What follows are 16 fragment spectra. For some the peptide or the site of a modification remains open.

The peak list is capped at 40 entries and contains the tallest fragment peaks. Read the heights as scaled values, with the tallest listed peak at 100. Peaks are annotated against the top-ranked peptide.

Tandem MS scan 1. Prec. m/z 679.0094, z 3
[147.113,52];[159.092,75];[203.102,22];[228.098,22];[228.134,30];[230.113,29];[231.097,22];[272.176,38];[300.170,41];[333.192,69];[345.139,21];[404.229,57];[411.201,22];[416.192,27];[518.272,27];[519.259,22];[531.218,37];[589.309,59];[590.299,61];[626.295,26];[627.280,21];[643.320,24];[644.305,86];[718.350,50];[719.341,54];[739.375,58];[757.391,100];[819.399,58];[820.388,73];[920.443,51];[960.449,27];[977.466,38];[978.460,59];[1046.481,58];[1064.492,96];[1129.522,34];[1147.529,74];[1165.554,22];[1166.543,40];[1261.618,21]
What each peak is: {"147.113": "y1", "333.192": "y2", "404.229": "y3", "518.272": "y4", "589.309": "y5", "718.350": "y6", "819.399": "y7", "920.443": "y8", "977.466": "y9", "1064.492": "y10", "1165.554": "y11", "228.134": "b2", "644.305": "b5", "757.391": "b6", "960.449": "y9-NH3", "1046.481": "y10-H2O", "1147.529": "y11-H2O", "626.295": "b5-H2O", "627.280": "b5-NH3", "739.375": "b6-H2O", "203.102": "TT internal", "231.097": "TQ[+0.9840] internal", "272.176": "WL-CO internal", "300.170": "WL internal", "345.139": "NTQ[+0.9840] internal", "531.218": "NTQ[+0.9840]W internal", "159.092": "immonium W"}
Proposed sequence: INTQ[+0.9840]WLLTSGTTEANAWK - 70%; IN[+0.9840]TQWLLTSGTTEANAWK - 20%
Protein match: Streptavidin (P22629); Residues: 128-145

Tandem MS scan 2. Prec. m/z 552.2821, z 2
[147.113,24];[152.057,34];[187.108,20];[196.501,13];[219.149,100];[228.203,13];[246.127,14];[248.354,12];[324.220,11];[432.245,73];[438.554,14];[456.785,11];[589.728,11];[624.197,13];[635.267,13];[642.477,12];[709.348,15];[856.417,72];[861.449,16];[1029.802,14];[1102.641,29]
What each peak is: {"147.113": "y1", "432.245": "y4", "709.348": "y6", "856.417": "y7", "219.149": "a2"}
Proposed sequence: VFFYNPSTK picked at isotope +1 - 98%
Elemental formula: C54H75N11O14; Bonds covered: 4 of 8; Protein match: WW domain-containing protein (tcer-1, Q95PX7); Residues: 360-368

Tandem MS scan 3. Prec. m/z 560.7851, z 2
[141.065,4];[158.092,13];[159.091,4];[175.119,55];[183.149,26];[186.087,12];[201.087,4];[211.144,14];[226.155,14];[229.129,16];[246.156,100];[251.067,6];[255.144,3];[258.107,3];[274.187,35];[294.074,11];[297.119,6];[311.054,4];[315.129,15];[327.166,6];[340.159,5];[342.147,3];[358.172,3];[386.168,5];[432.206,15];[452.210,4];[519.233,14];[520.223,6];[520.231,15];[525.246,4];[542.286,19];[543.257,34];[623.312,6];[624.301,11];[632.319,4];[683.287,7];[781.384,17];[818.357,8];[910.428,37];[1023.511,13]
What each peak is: {"175.119": "y1", "274.187": "y2", "623.312": "y5", "781.384": "y7", "910.428": "y8", "1023.511": "y9", "211.144": "b2", "158.092": "y1-NH3", "183.149": "a2"}
Proposed sequence: PLESAYADVR - 99%
Elemental formula: C49H77N13O17; Bonds covered: 6 of 9; Protein match: Nuclear anchorage protein 1 (anc-1, Q9N4M4)

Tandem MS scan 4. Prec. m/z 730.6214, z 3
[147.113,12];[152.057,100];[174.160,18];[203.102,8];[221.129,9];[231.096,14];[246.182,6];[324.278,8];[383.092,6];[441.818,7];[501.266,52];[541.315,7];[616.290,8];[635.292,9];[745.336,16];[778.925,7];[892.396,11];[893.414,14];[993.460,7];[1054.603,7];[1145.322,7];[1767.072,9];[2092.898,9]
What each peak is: {"147.113": "y1", "501.266": "y4", "616.290": "y5", "745.336": "y6", "892.396": "y7", "993.460": "y8", "231.096": "b2", "203.102": "a2"}
Proposed sequence: TEESEDDEMETFEDPEQK picked at isotope +2 - 90%
Elemental formula: C88H130N20O43S; Bonds covered: 7 of 17; Protein match: Activator of basal transcription 1 (CELE_F57B10.8, O44734); Residues: 60-77

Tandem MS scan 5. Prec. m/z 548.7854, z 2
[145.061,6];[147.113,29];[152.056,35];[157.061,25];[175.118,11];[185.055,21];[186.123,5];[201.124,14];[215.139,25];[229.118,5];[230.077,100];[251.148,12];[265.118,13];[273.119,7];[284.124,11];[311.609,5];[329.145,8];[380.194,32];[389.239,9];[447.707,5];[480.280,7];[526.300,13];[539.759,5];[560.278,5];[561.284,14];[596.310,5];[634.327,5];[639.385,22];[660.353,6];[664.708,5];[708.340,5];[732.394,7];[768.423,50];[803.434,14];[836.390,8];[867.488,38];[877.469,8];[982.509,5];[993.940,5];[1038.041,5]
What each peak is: {"147.113": "y1", "389.239": "y3", "526.300": "y4", "639.385": "y5", "768.423": "y6", "867.488": "y7", "982.509": "y8", "230.077": "b2", "329.145": "b3", "708.340": "b6", "201.124": "VE-CO internal", "229.118": "VE internal", "251.148": "LH internal", "380.194": "ELH internal"}
Proposed sequence: NN[+0.9840]VELHIEK - 80%; N[+0.9840]NVELHIEK - 20%
Protein match: JmjC domain-containing histone demethylation protein 1 (jhdm-1, Q95Q98); Residues: 777-785

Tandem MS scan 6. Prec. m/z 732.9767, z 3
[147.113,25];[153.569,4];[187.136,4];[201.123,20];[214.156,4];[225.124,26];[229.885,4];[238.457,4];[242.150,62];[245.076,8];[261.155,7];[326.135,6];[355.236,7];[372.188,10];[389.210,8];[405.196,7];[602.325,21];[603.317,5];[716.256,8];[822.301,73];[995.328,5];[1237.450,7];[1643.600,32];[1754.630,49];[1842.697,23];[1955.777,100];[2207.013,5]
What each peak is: {"147.113": "y1", "405.196": "y3", "1237.450": "y10", "716.256": "y11^2", "1643.600": "y13", "822.301": "y13^2", "1842.697": "y15", "1955.777": "y16", "242.150": "b2", "355.236": "b3", "1754.630": "y14-NH3", "225.124": "b2-NH3", "214.156": "a2", "245.076": "ED internal"}
Proposed sequence: LQLAQPDH[+57.0215]DNEDDEDEEK - 25%; other - 75%

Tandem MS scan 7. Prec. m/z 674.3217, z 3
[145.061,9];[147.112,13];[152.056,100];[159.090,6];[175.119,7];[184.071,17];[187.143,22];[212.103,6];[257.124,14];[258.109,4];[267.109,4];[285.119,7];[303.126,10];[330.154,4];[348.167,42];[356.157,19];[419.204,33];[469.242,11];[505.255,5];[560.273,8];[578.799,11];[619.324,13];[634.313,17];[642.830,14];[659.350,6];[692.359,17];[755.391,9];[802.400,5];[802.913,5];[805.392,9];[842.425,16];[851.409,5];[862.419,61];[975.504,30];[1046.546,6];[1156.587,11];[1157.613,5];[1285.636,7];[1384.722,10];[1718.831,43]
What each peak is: {"175.119": "y1", "505.255": "y4", "755.391": "y6", "842.425": "y7", "1156.587": "y10", "578.799": "y10^2", "642.830": "y11^2", "692.359": "y12^2", "802.400": "y14^2", "1718.831": "y15", "145.061": "b2", "303.126": "b4", "634.313": "y11-NH3^2", "851.409": "y15-NH3^2", "184.071": "b3-H2O", "285.119": "b4-H2O"}
Proposed sequence: GSGTN[+0.9840]GYVQSNLSHLMQAR - 90%
Elemental formula: C83H133N27O30S; Bonds covered: 10 of 18; Protein match: SRRM2 protein homolog rsr-2 (rsr-2, Q9U213); Residues: 12-30

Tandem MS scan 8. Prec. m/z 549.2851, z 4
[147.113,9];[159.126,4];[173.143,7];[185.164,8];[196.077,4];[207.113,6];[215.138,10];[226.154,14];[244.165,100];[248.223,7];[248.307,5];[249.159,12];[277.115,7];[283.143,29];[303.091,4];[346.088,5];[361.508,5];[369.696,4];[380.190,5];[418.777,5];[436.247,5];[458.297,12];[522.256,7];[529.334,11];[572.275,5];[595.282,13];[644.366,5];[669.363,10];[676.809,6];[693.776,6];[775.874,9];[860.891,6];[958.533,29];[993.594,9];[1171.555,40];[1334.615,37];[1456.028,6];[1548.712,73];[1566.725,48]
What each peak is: {"147.113": "y1", "244.165": "y2", "458.297": "y4", "529.334": "y5", "595.282": "b9^2", "1566.725": "b12", "226.154": "y2-H2O", "1171.555": "b9-H2O", "1334.615": "b10-H2O", "1548.712": "b12-H2O", "215.138": "a2", "380.190": "EHL internal"}
Proposed sequence: ELFEHLPH[+57.0215]EYVDVATLPK - 15%; ELFEH[+57.0215]LPHEYVDVATLPK - 15%; other - 70%

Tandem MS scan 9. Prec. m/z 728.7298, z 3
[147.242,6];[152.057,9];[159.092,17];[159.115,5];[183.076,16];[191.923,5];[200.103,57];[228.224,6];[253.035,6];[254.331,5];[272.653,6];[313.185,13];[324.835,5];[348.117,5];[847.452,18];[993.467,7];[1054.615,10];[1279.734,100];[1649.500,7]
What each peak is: {"1054.615": "y9", "1279.734": "y11", "200.103": "b2", "313.185": "b3", "183.076": "b2-NH3"}
Proposed sequence: AQIFETDVPQAIEEVIRPK picked at isotope +1 - 60%; other - 40%

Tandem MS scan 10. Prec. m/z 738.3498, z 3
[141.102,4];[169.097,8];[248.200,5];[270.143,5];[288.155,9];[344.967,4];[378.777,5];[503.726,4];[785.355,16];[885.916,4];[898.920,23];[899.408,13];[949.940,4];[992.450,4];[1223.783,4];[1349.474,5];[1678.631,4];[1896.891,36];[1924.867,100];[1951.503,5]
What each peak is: {"288.155": "y3", "503.726": "b9^2", "785.355": "b13^2", "898.920": "b15^2", "1924.867": "b16", "270.143": "y3-H2O", "1896.891": "a16", "141.102": "PA-CO internal", "169.097": "PA internal"}
Proposed sequence: SSNESRPTFYREDVQQPAT picked at isotope +1 - 60%; other - 40%

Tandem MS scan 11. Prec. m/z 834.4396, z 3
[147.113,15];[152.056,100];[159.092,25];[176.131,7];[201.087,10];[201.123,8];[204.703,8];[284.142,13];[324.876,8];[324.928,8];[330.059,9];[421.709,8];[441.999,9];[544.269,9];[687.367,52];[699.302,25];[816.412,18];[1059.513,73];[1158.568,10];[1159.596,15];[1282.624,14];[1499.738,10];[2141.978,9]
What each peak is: {"147.113": "y1", "687.367": "y7", "816.412": "y8", "1059.513": "y10", "1158.568": "y11", "201.087": "b2", "544.269": "b5-H2O", "159.092": "immonium W"}
Proposed sequence: EALTFIIRN[+0.9840]GGGIVGWEGGPTDLK - 90%
Elemental formula: C113H177N29O35; Bonds covered: 6 of 23; Protein match: Pescadillo homolog (lpd-7, Q95Y89); Residues: 328-351

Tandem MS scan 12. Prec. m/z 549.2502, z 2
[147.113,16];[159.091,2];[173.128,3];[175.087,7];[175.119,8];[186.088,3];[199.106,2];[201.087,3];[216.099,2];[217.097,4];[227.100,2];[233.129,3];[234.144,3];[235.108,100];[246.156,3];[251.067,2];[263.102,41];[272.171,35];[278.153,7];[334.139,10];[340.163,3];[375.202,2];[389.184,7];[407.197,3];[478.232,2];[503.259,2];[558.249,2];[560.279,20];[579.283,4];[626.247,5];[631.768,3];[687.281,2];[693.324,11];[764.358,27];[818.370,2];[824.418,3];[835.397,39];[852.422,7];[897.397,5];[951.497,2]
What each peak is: {"147.113": "y1", "278.153": "y2", "407.197": "y3", "478.232": "y4", "579.283": "y5", "693.324": "y6", "764.358": "y7", "835.397": "y8", "263.102": "b2", "334.139": "b3", "389.184": "y3-H2O", "818.370": "y8-NH3", "235.108": "a2", "186.088": "AN internal", "201.087": "AE internal", "216.099": "NT internal"}
Proposed sequence: DFAANTAEMK - 99%
Elemental formula: C46H72N12O17S; Bonds covered: 8 of 9; Protein match: Probable methylcrotonoyl-CoA carboxylase beta chain, mitochondrial (mccc-2, P34385); Residues: 86-95

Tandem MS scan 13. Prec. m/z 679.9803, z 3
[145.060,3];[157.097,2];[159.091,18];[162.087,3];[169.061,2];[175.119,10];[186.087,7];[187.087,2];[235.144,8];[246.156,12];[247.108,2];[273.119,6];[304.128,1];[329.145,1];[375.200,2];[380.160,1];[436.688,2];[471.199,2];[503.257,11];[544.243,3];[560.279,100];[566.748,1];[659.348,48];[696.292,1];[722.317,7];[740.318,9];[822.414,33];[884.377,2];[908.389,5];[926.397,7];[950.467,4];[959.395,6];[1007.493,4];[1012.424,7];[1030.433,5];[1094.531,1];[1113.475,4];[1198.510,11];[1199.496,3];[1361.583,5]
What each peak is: {"175.119": "y1", "159.091": "immonium W"}
Proposed sequence: WGEGFDKGADEAEWVVSR - 15%; YTIDESYSKKFC[+57.0215]GADPR picked at isotope +1 - 15%; other - 70%

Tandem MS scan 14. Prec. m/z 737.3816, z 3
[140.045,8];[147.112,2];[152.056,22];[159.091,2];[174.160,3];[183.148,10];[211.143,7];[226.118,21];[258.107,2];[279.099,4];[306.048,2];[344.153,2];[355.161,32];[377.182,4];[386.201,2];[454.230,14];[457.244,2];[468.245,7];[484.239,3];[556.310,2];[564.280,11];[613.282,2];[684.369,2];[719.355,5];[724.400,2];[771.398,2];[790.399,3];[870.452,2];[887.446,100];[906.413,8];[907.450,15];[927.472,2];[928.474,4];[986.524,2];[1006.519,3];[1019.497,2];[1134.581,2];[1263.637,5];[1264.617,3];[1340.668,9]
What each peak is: {"147.112": "y1", "719.355": "y6", "790.399": "y7", "887.446": "y8", "986.524": "y9", "1340.668": "y12", "556.310": "b5", "684.369": "b6", "771.398": "b7", "386.201": "y3-H2O", "344.153": "SQQ internal", "355.161": "PQE internal", "454.230": "VPQE internal", "484.239": "PASLD internal", "613.282": "PASLDE internal"}
Proposed sequence: VSQQLQSVPQEVPASLDEQK - 90%
Elemental formula: C94H156N26O35; Bonds covered: 9 of 19; Protein match: Nuclear anchorage protein 1 (anc-1, Q9N4M4)

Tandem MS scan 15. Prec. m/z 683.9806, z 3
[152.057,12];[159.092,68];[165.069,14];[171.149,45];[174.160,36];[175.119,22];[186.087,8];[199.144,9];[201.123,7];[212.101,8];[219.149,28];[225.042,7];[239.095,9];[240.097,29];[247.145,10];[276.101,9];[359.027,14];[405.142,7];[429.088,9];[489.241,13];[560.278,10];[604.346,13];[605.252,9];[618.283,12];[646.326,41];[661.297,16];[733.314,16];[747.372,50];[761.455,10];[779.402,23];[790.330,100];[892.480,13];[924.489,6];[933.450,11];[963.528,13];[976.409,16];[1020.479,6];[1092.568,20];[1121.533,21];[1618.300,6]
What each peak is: {"175.119": "y1", "489.241": "y4", "618.283": "y5", "733.314": "y6", "790.330": "y7", "976.409": "y8", "199.144": "b2", "661.297": "b7", "171.149": "a2", "186.087": "QG internal", "201.123": "VT internal", "159.092": "immonium W"}
Proposed sequence: VVGC[+57.0215]SSAVVTNWGN[+0.9840]EEQGR - 90%
Elemental formula: C84H132N26O32S; Bonds covered: 8 of 18; Protein match: Small ribosomal subunit protein eS12 (rps-12, P49196); Residues: 111-129

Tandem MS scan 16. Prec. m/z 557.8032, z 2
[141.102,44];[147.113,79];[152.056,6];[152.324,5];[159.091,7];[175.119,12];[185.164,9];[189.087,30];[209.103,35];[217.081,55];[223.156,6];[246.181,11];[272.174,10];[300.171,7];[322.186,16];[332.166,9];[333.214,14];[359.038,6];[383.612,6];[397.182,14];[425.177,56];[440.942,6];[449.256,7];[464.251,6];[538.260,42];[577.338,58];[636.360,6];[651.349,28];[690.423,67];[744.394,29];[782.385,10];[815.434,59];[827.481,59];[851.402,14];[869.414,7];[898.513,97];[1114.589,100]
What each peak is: {"147.113": "y1", "246.181": "y2", "333.214": "y3", "464.251": "y4", "577.338": "y5", "690.423": "y6", "827.481": "y7", "898.513": "y8", "217.081": "b2", "425.177": "b4", "538.260": "b5", "651.349": "b6", "782.385": "b7", "869.414": "b8", "851.402": "b8-H2O", "189.087": "a2", "397.182": "a4", "1114.589": "precursor", "209.103": "AH internal", "322.186": "AHI internal", "332.166": "IMS internal"}
Proposed sequence: SEAHIIMSVK - 90%
Elemental formula: C48H83N13O15S; Bonds covered: 8 of 9; Protein match: Saccharopine dehydrogenase (aass-1, U4PFH6); Residues: 90-99

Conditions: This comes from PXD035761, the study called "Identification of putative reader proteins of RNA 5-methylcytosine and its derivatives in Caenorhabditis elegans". Species: Caenorhabditis elegans. Whole-worm lysate pulldown with biotinylated modified RNA baits; TCEP reduction, iodoacetamide alkylation, Lys-C/trypsin digestion, C18 desalting; nano RP-LC (50 cm EASY-Spray C18, 4 h gradient) on Q Exactive, DDA top-15 HCD; MaxQuant, iBAQ. Peptides were generated by digestion with trypsin. Recorded on Q Exactive. Fragments with a clear isotope pattern were recalculated as singly charged ions.